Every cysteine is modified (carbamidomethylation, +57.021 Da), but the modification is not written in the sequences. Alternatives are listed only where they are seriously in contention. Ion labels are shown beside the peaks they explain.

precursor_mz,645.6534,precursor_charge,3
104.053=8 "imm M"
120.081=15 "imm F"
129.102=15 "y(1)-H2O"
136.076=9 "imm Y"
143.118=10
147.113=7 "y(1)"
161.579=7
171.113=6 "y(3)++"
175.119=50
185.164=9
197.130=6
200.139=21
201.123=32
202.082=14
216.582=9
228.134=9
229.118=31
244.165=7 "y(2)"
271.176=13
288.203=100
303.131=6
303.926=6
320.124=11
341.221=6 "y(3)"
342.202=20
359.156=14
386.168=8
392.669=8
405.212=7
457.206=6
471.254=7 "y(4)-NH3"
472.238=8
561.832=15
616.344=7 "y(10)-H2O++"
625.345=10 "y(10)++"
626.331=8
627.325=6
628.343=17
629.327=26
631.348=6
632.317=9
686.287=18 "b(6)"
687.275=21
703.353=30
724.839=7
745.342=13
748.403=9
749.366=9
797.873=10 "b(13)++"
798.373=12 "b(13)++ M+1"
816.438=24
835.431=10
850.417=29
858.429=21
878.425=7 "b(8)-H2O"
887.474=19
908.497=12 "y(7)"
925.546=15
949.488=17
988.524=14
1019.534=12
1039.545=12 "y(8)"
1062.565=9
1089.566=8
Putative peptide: RQNGDDPLMTYRFPPK
Chance of being right: 90%
Modifications: none
Theoretical neutral mass: 1933.9469 Da
Mass error: -4.4 ppm
Explained intensity: 18%
Protein match: Prelamin-A/C (Lmna, P48678)
Organism: Mus musculus
Measured neutral mass: 1933.938 Da
Likely co-fragmented peptide: DILVTSEDGITK/2 at m/z 645.85, with b(2) (229.118) | b(3) (342.202) | y(7) (749.366) | y(8) (850.417) | y(9) (949.488) | y(10) (1062.565)

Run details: organism=Mus musculus. Conditions of this sample: genotype: wild type; health: healthy. Proteolytic enzyme: trypsin. Note that the data were acquired on Q Exactive HF-X with HCD fragmentation.